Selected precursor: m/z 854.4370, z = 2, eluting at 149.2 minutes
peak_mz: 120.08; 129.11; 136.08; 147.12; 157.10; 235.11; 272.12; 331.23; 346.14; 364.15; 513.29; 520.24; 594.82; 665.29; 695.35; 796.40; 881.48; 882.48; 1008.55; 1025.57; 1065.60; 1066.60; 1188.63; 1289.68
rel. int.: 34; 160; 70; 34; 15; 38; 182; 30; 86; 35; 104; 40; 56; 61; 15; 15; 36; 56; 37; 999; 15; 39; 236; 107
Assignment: GVDFTYPNQQNLALK
Confidence: 0.90
Calculated monoisotopic mass: 1706.8628 Da
Precursor error: -2.0 ppm
Matched intensity: 83%
Bond coverage: 6 of 14
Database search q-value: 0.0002
Source protein: Toxin secretion ATP-binding protein (paxB, Q88RG3)
Residues: 488-502
Species: Pseudomonas putida
Fragment ions:
331.23 y3
1025.57 y9
513.29 y9++
1188.63 y10
594.82 y10++
1289.68 y11
157.10 b2
272.12 b3
520.24 b5
1008.55 y9-NH3
665.29 b6-H2O
346.14 internal DFT-H2O
364.15 internal DFT
695.35 internal PNQQNL
136.08 immonium Y

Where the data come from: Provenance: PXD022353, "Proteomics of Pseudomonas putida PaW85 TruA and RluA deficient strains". The specimen is from Pseudomonas putida KT2440. Sample conditions: strain: PaW85 (KT2440 isogenic); material: whole cells; genotype: truA deletion; medium: M9 glucose + casamino acids; time: mid-log phase. The digestion used trypsin. Measured on LTQ Orbitrap XL.